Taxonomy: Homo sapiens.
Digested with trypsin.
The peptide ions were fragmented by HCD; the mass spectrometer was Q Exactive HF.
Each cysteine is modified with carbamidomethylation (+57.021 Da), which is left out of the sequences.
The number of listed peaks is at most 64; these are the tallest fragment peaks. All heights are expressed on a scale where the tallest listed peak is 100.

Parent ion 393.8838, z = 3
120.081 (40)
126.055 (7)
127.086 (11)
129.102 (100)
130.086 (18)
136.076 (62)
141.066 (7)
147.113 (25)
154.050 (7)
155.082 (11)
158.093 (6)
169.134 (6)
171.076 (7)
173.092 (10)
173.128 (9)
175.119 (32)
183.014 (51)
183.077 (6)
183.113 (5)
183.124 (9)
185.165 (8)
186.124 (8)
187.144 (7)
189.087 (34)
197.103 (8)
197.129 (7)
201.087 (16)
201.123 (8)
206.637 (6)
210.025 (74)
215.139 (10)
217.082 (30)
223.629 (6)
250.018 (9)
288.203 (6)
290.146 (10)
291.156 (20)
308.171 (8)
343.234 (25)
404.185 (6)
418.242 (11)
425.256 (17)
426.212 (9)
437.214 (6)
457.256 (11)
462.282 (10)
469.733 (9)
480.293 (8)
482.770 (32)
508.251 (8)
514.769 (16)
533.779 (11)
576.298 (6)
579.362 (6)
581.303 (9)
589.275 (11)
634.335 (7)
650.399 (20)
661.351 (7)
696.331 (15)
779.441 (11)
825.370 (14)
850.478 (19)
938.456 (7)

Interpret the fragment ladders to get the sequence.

For the precursor at m/z 393.8838 in charge state 3+, the neutral mass is 1178.630 Da.

y ladder from the C-terminus, baseline water + proton = 19.018:
y1 175.119: +156.101 = R
y2 290.146: +115.027 = D
y3 418.242: +128.096 = K
y4 581.303: +163.061 = Y
y5 696.331: +115.028 = D
y6 825.370: +129.039 = E
y7 938.456: +113.086 = L/I
Step from the final y ion to the whole peptide (MH+): 241.18 = a gap that fits K + L/I (order open)

That gives [241.18]LEDYKDR; these steps do not settle the rest. L stands for leucine or isoleucine, which have the same mass.

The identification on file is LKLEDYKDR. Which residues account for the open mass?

241.18: LK, 241.179 by calculation
The peptide's calculated mass is 1178.630 Da.

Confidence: 0.99
Annotated peaks: immonium Y = 136.08, y1-NH3 = 158.09, b3-H2O^2 = 169.13, y1 = 175.12, y2 = 290.15, y4^2 = 291.16, y6-H2O^2 = 404.19, y3 = 418.24, y7^2 = 469.73, y8^2 = 533.78, y4 = 581.30, y5 = 696.33, y6 = 825.37, y7 = 938.46
Likely interfering peptide: ISEAEAVHPVK (3+, m/z 393.88): y1 = 147.11, b2 = 201.12, y3 = 343.23, y4 = 480.29, y5 = 579.36, y6 = 650.40, y7 = 779.44, y8 = 850.48